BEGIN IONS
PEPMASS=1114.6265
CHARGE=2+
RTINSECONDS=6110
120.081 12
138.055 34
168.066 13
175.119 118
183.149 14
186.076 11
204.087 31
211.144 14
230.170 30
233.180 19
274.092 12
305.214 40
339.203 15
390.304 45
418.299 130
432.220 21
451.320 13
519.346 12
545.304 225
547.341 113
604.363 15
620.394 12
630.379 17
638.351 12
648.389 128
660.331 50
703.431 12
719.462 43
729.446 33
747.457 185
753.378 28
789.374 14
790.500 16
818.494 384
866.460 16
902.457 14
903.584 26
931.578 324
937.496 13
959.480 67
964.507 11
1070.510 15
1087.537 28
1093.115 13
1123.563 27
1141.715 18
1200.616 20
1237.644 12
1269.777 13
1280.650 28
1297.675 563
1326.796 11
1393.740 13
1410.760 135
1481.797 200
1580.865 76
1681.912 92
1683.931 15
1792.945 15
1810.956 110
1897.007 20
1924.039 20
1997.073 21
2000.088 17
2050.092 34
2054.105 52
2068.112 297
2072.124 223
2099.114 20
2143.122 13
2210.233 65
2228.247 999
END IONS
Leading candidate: [+304.2071]-LETVALPLQGLEDLAADR - almost certain, 99%
PTMs: a TMTpro tag on the N-terminus; Monoisotopic mass: 2227.2385 Da; Error: -0.0 ppm; From protein: Microtubule-actin cross-linking factor 1 (Macf1, D3ZHV2); Measured neutral mass: 2227.238 Da; Order not fixed by the main ion series: A15-D17
Matched peaks:
175.119,y1
183.149,LP-CO internal
211.144,LP internal
305.214,intact tag
339.203,PLQ internal
390.304,a1
418.299,b1
432.220,y4
519.346,a2
545.304,y5
547.341,b2
620.394,a3
630.379,b3-H2O
638.351,PLQGLE internal
648.389,b3
660.331,y6
719.462,a4
729.446,b4-H2O
747.457,b4
789.374,y7
790.500,a5
818.494,b5
902.457,y8
903.584,a6
931.578,b6
959.480,y9
1070.510,y10-NH3
1087.537,y10
1141.715,b8
1200.616,y11
1269.777,b9
1280.650,y12-NH3
1297.675,y12
1326.796,b10
1393.740,y13-NH3
1410.760,y13
1481.797,y14
1580.865,y15
1681.912,y16
1792.945,y17-H2O
1810.956,y17
2228.247,prec

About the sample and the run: The sample was taken from Rattus norvegicus. Digestion: trypsin. Run on Q Exactive HF.